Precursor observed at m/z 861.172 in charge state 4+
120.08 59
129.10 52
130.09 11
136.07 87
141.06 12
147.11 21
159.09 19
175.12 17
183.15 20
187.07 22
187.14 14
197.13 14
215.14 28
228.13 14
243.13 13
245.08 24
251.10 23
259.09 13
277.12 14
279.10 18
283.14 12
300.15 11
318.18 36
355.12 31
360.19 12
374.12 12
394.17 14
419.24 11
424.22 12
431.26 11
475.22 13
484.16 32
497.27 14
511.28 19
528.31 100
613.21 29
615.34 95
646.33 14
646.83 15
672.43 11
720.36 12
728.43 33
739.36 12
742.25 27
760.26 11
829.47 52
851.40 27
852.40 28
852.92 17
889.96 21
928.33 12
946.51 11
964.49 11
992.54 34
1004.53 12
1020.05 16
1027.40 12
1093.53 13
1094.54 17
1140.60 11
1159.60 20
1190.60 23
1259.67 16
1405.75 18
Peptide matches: {"EGADEEEWVVAKDKPVYDELFYTLSPINGK": "90%"}
Mods: none | Chemical formula: C157H233N35O52 | Theoretical neutral mass: 3440.6664 Da | Explained intensity: 70% | Bond coverage: 10 of 29 | Organism: Homo sapiens | Precursor neutral mass: 3440.659 Da
Fragment ions: 147.11 (y1), 318.18 (y3), 431.26 (y4), 528.31 (y5), 615.34 (y6), 728.43 (y7), 829.47 (y8), 992.54 (y9), 187.07 (b2), 760.26 (b7), 129.10 (y1-H2O), 130.09 (y1-NH3), 511.28 (y5-NH3), 1140.60 (y20-H2O^2), 355.12 (b4-H2O), 484.16 (b5-H2O), 613.21 (b6-H2O), 742.25 (b7-H2O), 928.33 (b8-H2O), 1027.40 (b9-H2O), 187.14 (int. TL-CO), 197.13 (int. PV), 215.14 (int. TL), 228.13 (int. IN), 243.13 (int. EL), 245.08 (int. DE), 251.10 (int. YD-CO), 259.09 (int. EE), 279.10 (int. YD), 360.19 (int. PVY), 374.12 (int. DEE), 424.22 (int. LFY), 475.22 (int. PVYD), 120.08 (immonium F), 136.07 (immonium Y), 159.09 (immonium W)

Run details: Sample from Homo sapiens. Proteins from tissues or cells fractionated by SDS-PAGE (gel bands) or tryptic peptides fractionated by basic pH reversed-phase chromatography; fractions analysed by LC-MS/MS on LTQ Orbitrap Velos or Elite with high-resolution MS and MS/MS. The sample: clinical group: histologically normal; time: fetal; material: heart; extract: basic reversed-phase peptide fractionation; method: basic reversed-phase fractionation, LTQ Orbitrap Elite; fraction: 12. Digestion protease: trypsin. Fragmentation mode: HCD.